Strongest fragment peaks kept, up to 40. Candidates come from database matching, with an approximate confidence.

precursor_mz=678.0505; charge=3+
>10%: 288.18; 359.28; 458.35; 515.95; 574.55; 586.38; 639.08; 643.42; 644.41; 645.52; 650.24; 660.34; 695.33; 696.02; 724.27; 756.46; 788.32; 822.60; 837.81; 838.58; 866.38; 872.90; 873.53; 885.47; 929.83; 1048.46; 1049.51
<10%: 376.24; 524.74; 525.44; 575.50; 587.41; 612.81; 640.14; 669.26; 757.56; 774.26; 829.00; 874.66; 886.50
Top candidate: (tmt)-LENIDSFVELGQVALR (confidence 99%)
Modified residues: a TMT 6/10/11-plex tag on the N-terminus; Elemental formula: C88[13C]4H151N22[15N]O28; Precursor mass error: +4.6 ppm; Backbone bonds with an ion: 8 of 15; Species: Mus musculus; Observed mass: 2031.130 Da
Fragment annotation: y2 288.18, y3 359.28, y4 458.35, b8++ 574.55, y5 or b3 586.38, b9++ 639.08, y6 643.42, y6 13C 644.41, b10++ 695.33, y13++ or b11++ 724.27, y7 756.46, b12++ 788.32, b13++ 837.81, b14++ 872.90, y8 885.47, y8 13C 886.50, b15++ 929.83, b7 1048.46, b7 13C 1049.51

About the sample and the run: The sample is from Mus musculus. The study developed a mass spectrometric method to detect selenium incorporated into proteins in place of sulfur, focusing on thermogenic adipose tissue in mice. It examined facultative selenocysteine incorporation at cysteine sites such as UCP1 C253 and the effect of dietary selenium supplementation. Tissue homogenized with TCEP and iodoacetamide or NEM alkylation, LysC/trypsin digestion, C18 SPE; nanoLC C18 180 min gradient, data-dependent MS/MS on Orbitrap (Fusion/Velos), some experiments with TMT SPS-MS3 quantitation. Digestion: trypsin. Spectra were acquired by CID fragmentation; the instrument was LTQ Orbitrap Velos. MS2 resolution: low (0.5 m/z tolerance).